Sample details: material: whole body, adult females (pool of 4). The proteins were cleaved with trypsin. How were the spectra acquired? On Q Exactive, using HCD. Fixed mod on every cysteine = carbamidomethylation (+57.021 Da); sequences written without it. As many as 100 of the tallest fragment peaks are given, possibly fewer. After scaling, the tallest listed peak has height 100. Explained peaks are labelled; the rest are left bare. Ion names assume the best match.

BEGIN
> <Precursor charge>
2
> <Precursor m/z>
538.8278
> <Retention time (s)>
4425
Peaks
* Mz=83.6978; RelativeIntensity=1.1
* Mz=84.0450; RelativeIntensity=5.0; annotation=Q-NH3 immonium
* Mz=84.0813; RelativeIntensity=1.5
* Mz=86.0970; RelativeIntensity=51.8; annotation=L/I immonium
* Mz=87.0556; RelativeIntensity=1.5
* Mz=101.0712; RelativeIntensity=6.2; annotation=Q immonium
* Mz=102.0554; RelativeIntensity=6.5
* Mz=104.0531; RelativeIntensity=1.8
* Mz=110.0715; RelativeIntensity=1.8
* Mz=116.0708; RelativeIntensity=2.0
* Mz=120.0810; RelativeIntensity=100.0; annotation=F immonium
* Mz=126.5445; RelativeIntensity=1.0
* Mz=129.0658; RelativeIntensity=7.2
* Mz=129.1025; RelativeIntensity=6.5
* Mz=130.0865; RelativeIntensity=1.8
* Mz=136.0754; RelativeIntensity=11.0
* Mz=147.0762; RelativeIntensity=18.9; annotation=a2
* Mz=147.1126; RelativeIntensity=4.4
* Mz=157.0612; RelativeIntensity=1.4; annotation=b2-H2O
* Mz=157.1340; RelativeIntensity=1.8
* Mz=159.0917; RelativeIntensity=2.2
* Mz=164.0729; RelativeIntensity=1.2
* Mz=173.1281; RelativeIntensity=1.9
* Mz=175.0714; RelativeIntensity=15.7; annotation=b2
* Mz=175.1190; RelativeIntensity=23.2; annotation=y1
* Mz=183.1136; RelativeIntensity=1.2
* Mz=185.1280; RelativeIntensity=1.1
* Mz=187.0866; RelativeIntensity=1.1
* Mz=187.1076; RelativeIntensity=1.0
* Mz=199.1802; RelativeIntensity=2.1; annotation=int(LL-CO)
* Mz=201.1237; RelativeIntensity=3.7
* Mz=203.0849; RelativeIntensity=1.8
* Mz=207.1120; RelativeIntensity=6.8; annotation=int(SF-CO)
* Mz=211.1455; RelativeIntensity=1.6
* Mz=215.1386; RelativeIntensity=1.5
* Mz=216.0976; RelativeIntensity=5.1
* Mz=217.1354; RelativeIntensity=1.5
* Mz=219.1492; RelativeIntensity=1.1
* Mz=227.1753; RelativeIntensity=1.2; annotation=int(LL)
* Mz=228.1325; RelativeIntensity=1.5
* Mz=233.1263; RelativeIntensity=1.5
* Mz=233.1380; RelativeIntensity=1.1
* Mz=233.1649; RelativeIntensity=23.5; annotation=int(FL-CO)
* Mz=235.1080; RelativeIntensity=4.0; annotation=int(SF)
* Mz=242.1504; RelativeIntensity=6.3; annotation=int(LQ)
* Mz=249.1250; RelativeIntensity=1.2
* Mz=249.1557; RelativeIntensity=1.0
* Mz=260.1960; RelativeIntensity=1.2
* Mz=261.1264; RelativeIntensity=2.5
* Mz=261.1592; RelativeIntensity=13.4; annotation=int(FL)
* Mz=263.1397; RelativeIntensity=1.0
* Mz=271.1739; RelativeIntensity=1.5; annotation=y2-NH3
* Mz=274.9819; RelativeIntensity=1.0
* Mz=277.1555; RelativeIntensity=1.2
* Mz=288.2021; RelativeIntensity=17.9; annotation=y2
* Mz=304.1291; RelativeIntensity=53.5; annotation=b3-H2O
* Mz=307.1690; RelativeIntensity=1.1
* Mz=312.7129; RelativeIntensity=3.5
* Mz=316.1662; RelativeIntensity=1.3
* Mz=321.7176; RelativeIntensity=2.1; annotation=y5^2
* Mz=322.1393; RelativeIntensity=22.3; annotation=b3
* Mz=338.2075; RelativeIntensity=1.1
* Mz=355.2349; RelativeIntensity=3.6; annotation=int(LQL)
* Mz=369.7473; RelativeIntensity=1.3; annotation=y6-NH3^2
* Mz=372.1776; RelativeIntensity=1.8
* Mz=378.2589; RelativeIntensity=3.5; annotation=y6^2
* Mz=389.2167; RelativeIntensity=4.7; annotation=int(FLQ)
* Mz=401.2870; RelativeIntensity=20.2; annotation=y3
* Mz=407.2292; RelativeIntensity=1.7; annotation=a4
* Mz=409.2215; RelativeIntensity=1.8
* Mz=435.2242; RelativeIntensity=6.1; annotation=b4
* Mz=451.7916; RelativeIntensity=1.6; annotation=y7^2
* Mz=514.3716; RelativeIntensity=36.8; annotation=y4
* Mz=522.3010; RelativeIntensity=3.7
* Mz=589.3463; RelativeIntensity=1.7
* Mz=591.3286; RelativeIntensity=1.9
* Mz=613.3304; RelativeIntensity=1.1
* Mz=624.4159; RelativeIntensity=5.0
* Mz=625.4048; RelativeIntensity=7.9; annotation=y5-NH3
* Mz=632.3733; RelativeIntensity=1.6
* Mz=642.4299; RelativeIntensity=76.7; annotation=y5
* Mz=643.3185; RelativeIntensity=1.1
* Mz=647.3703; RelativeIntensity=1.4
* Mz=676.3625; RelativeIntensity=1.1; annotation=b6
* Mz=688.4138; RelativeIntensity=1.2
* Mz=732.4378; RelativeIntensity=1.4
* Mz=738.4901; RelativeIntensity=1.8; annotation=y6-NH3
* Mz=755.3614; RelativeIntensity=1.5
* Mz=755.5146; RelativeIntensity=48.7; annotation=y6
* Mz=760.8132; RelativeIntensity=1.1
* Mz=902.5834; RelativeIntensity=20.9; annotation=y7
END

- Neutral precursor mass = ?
  Take the m/z, subtract 1.00728, multiply what remains by 2, and you get 1075.641 Da.

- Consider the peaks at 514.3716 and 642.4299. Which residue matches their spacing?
  A difference of 128.0583 is observed; it matches glutamine (Q), residue mass 128.0586.

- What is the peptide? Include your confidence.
  SSFLQLLLR - firm

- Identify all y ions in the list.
  y1, y2, y3, y4, y5, y6 and y7.

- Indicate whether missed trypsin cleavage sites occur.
  None were missed.